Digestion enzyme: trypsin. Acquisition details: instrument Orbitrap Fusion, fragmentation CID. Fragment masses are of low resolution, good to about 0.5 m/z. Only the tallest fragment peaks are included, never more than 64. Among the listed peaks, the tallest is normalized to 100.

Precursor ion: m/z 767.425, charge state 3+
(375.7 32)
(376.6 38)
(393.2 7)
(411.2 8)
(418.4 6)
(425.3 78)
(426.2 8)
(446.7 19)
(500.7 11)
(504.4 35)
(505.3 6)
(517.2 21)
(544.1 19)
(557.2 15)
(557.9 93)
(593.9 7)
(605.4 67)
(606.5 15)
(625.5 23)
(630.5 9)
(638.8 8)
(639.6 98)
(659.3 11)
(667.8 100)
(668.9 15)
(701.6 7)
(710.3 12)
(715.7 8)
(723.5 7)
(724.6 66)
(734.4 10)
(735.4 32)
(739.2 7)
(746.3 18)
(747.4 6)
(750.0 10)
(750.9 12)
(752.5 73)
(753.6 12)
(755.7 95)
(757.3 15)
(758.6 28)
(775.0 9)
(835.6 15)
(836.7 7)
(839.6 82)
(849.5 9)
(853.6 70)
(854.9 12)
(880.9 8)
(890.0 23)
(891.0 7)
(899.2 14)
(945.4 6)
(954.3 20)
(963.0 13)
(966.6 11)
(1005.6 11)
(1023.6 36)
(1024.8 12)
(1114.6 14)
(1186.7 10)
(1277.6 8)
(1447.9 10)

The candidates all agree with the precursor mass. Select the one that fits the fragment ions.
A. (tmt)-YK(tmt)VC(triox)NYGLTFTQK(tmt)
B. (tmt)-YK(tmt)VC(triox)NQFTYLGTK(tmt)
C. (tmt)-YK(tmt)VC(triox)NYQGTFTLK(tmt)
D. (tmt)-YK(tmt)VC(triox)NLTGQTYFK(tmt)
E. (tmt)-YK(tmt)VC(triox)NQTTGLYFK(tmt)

Candidate A. How many b and y ions does each candidate match? 26 for A, 14 for B, 16 for C, 14 for D and 13 for E.

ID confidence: 90%
Fragment matches:
m/z 667.8: b7 2+
m/z 639.6: b6 2+
m/z 557.9: b5 2+
m/z 839.6: b10-H2O 2+
m/z 425.3: b3 2+
m/z 752.5: y4
m/z 853.6: y5
m/z 605.4: y3
m/z 724.6: b8 2+
m/z 1023.6: y7
m/z 504.4: y2
m/z 375.7: b2 2+
m/z 735.4: y4-NH3
m/z 890.0: b11-H2O 2+
m/z 835.6: y5-H2O
m/z 606.5: y3 13C
m/z 1114.6: b5
m/z 899.2: b11 2+
m/z 963.0: b12 2+
m/z 753.6: y4 13C
m/z 500.7: b4 2+
m/z 966.6: y6
m/z 734.4: y4-H2O
m/z 1447.9: b8
m/z 1186.7: y8
m/z 775.0: b9 2+
m/z 849.5: b3
m/z 630.5: b6-H2O 2+
m/z 1277.6: b6
m/z 836.7: y5-H2O 13C
m/z 593.9: y8 2+
m/z 393.2: b1
m/z 505.3: y2 13C